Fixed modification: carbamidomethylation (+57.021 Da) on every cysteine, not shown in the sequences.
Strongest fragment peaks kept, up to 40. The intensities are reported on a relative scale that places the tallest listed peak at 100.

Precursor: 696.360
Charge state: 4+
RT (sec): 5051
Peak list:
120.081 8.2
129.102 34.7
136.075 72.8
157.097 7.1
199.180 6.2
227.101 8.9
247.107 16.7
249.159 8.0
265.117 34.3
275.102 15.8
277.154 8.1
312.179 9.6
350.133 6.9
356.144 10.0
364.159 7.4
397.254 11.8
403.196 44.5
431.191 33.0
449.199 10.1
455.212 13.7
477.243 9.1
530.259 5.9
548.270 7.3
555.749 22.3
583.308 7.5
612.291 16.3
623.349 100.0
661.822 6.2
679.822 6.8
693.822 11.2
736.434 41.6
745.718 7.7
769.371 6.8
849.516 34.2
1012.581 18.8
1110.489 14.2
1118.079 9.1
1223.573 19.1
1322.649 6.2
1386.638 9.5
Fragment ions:
* 129.102 = y1-H2O
* 136.075 = Imm-Y
* 157.097 = internal GV
* 227.101 = internal PE
* 249.159 = internal LY-CO
* 265.117 = a2
* 275.102 = b2-H2O
* 277.154 = internal LY
* 312.179 = y5 2+
* 350.133 = b3
* 356.144 = internal PEE
* 364.159 = internal PEH
* 397.254 = y3
* 431.191 = b4-H2O
* 449.199 = b4
* 455.212 = internal VPEE
* 477.243 = internal IPEH
* 530.259 = b5-H2O
* 548.270 = b5
* 583.308 = internal PEEVK
* 623.349 = y5
* 736.434 = y6
* 745.718 = y19 3+
* 849.516 = y7
* 1012.581 = y8
* 1118.079 = y19 2+
Best candidate: EYGVVPEEVKPAEDDLYIIPEHLK
Probability: 90%
Other contenders: none in contention
PTMs: none
Monoisotopic mass: 2781.4113 Da
Share of listed intensity explained: 73%
Source protein: Hepatocellular carcinoma-associated antigen 59 domain-containing protein (AXG93_2508s1010, A0A176WD31)
Neutral mass: 2781.411 Da
Order not fixed by the main ion series: E1-G3, P6-L16, P20-E21, H22-K24

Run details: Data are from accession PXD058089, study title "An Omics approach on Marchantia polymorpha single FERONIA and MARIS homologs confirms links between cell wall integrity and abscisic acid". The sample was sourced from Marchantia polymorpha. Recorded for this sample: run type: fraction series; material: thallus with rhizoids; pooled conditions: Tak-1, Tak-2, Mpfer-1, Mpmri-1; extract: strong cation exchange fractionation; fraction: SCX fraction 7. The proteins had been digested by trypsin. Which instrument and fragmentation? Q Exactive Plus and HCD.